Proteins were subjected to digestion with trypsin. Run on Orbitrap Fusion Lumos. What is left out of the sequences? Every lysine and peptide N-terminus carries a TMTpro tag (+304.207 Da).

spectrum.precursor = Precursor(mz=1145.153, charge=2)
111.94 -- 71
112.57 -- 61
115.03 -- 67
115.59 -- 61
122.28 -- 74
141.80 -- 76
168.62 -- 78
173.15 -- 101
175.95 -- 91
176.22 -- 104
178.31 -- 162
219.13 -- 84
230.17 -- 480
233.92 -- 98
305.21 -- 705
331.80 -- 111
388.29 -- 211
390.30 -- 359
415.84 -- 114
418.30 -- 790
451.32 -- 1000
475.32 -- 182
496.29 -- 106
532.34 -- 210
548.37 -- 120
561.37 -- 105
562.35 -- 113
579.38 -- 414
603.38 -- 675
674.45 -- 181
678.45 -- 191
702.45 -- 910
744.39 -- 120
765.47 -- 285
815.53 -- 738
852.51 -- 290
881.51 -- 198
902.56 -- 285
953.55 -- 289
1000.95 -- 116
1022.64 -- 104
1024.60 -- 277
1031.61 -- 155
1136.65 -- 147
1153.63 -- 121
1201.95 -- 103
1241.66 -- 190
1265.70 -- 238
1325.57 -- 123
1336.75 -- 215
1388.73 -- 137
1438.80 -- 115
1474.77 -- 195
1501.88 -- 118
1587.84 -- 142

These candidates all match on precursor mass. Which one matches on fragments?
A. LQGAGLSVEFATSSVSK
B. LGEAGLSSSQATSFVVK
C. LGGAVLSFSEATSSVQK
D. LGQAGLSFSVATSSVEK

Best fit: C
Number of matched b and y ions: 3 for A, 3 for B, 20 for C and 4 for D.

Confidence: secure
Interpreted peaks: 305.21 cleaved tag, 390.30 a1, 418.30 b1, 451.32 y1, 475.32 b2, 532.34 b3, 561.37 y2-H2O, 562.35 y2-NH3, 579.38 y2, 603.38 b4, 674.45 a5, 678.45 y3, 702.45 b5, 765.47 y4, 815.53 b6, 852.51 y5, 902.56 b7, 953.55 y6, 1024.60 y7, 1031.61 b8-H2O, 1136.65 b9, 1153.63 y8, 1265.70 b10, 1336.75 b11, 1474.77 y11, 1587.84 y12